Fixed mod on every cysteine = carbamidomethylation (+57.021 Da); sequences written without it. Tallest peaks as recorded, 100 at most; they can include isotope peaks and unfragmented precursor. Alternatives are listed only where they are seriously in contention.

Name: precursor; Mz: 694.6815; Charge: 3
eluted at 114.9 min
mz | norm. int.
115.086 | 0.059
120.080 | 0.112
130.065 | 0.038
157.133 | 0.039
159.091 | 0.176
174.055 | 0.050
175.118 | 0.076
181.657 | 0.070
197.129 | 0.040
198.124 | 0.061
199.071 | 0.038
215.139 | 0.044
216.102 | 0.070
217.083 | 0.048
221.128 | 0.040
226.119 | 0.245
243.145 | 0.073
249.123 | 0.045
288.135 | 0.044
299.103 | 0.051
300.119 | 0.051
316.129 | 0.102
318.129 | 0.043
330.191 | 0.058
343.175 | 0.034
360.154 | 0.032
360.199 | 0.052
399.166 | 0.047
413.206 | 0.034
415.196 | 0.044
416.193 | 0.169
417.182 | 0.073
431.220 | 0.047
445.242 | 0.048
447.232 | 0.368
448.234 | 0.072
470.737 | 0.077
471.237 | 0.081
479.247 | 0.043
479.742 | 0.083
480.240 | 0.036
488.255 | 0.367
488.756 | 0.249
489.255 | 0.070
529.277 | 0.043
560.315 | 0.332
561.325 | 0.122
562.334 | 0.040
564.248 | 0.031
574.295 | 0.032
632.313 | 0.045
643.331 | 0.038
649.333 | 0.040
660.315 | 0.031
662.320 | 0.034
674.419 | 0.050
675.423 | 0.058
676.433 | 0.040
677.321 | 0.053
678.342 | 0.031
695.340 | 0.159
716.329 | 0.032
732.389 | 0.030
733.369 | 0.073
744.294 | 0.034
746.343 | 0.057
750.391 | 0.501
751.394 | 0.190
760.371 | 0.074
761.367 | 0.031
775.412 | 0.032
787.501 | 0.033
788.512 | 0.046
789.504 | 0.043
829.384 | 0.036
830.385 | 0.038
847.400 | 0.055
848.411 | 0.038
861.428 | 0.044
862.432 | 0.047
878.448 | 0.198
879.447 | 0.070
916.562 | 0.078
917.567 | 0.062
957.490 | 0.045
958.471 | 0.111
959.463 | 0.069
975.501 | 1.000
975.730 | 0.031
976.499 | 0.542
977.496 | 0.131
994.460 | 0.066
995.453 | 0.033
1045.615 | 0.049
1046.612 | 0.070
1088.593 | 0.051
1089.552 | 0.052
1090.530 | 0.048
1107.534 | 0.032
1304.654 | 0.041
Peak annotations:
175.118  y1 +R
360.199  y3 +AN
447.232  y4 +S
560.315  y5 +L
750.391  y6 +W(+3.99)
878.448  y7 +Q
975.501  y8 +P
488.255  y8^2
1088.593  y9 +L
1304.654  y11 +SE
316.129  b2 +WE
417.182  b3 +T
564.248  b4 +F
677.321  b5 +L
994.460  b8 +TSE
1107.534  b9 +L
343.175  y3-NH3
732.389  y6-H2O
733.369  y6-NH3
861.428  y7-NH3
431.220  y7-NH3^2
957.490  y8-H2O
958.471  y8-NH3
479.247  y8-H2O^2
479.742  y8-NH3^2
399.166  b3-H2O
760.371  b6-H2O
847.400  b7-H2O
288.135  a2
649.333  a5
197.129  int(LT-H2O)
198.124  int(PQ-CO)
199.071  int(SE-H2O)
215.139  int(LT)
217.083  int(SE)
221.128  int(TF-CO)
226.119  int(PQ)
249.123  int(TF)
300.119  int(TSE-H2O)
318.129  int(TSE)
416.193  int(PQW(+3.99))
529.277  int(LPQW(+3.99))
120.080  imm. F
159.091  imm. W
448.234  y4 13C
480.240  y8-NH3^2 13C
488.756  y8^2 13C
489.255  y8^2 13C2
751.394  y6 13C
862.432  y7-NH3 13C
879.447  y7 13C
976.499  y8 13C
977.496  y8 13C2
ID: WETFLTSELPQW(+3.99)LSANR
Match probability: 90%
Molecular formula: C95H140N24O29; Precursor error: +0.4 ppm; Backbone bonds with an ion: 13 of 16; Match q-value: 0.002; Protein: Diacylglycerol acyltransferase/mycolyltransferase Ag85B (fbpB, P9WQP1); Residues: 137-153; Stretches of unproven order: W1-E2, S7-E8, A15-N16

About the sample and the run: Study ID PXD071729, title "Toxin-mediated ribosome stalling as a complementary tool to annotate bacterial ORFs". Organism(s): Mycobacterium tuberculosis H37Rv. The sample was digested using trypsin. Run on Orbitrap Eclipse.